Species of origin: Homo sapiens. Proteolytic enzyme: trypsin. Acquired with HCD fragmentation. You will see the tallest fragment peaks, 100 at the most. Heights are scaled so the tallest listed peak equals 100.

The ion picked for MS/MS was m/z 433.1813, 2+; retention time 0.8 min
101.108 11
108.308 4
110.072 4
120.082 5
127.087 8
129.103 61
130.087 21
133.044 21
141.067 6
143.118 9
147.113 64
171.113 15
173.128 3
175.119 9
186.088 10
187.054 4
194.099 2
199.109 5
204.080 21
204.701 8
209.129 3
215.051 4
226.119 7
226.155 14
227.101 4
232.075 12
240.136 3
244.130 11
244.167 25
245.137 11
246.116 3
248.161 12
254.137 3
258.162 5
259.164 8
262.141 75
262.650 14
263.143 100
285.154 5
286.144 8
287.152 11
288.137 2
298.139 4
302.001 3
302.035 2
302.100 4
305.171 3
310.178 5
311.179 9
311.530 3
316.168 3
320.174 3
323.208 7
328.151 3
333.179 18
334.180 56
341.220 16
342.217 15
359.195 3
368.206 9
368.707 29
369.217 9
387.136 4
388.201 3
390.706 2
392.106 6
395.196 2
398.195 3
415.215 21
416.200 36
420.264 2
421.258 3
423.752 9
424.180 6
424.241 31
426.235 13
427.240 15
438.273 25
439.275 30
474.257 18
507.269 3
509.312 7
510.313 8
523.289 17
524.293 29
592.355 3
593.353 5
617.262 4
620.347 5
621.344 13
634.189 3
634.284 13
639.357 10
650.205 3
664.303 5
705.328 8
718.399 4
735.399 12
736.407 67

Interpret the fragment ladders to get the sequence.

Precursor (2+) at m/z 433.1813: neutral mass 864.348 Da.

Series: y; read from: C-terminus; start: water plus a proton (19.018):
y1 147.113: +128.095 = K
y2 248.161: +101.048 = T
y4 474.257: +226.096 = perhaps E + P (order unknown)
y5 634.284: +160.027 = C(+57.02)
y6 705.328: +71.044 = A
MH+ - last y ion: 160.03 = C(+57.02)

b series (read from the N-terminus; start 1.007, a proton):
b2 232.075: +231.068 = perhaps A + C(+57.02) (order unknown)
b3 392.106: +160.031 = C(+57.02)

Together the steps give C(+57.02)AC(+57.02)[226.096 Da]TK, with each open stretch written as its mass.

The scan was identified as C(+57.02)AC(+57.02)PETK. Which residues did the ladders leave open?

226.096: PE, 226.095 by calculation
Whole peptide: calculated 864.347 Da, measured 864.348.

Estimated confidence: 0.95
Peak labels: 147.113 y1, 129.103 y1-H2O, 130.087 y1-NH3, 204.080 a2, 133.044 a1, 474.257 y4, 634.284 y5, 248.161 y2, 232.075 b2, 101.108 immonium K, 705.328 y6, 392.106 b3, 424.180 prec-H2O++, 617.262 y5-NH3, 359.195 y3-H2O